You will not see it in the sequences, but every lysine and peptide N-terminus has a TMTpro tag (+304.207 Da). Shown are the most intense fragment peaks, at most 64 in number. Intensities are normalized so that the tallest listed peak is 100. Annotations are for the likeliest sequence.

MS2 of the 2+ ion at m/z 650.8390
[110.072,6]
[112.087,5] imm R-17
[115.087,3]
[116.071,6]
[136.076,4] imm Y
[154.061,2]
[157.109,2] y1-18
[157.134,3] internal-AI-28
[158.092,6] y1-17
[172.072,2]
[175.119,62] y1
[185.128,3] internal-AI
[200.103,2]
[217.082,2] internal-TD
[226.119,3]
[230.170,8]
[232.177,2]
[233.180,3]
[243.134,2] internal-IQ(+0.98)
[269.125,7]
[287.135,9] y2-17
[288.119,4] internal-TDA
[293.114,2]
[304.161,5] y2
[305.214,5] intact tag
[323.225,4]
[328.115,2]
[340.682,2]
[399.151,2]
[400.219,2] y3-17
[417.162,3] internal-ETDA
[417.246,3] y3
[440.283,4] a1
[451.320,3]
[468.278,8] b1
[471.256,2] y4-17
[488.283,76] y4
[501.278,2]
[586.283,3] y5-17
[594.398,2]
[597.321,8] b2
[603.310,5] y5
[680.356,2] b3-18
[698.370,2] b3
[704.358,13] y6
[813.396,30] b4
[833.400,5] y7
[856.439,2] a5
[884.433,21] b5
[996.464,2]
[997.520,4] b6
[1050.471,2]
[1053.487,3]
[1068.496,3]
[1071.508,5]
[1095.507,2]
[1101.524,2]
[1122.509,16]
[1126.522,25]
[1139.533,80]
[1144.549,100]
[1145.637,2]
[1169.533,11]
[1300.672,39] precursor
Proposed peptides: {"YETDAIQ(+0.98)R": "99%"}
Error: +0.2 ppm; Bond coverage: 7 of 7; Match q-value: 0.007; Observed mass: 1299.663 Da; Order not fixed by the main ion series: none

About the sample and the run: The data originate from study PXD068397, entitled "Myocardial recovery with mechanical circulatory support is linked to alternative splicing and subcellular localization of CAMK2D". Source organism: Homo sapiens. Peptides were generated by digestion with trypsin. MS used: Q Exactive HF-X. The software merged each recognised isotope cluster into one peak at charge 1.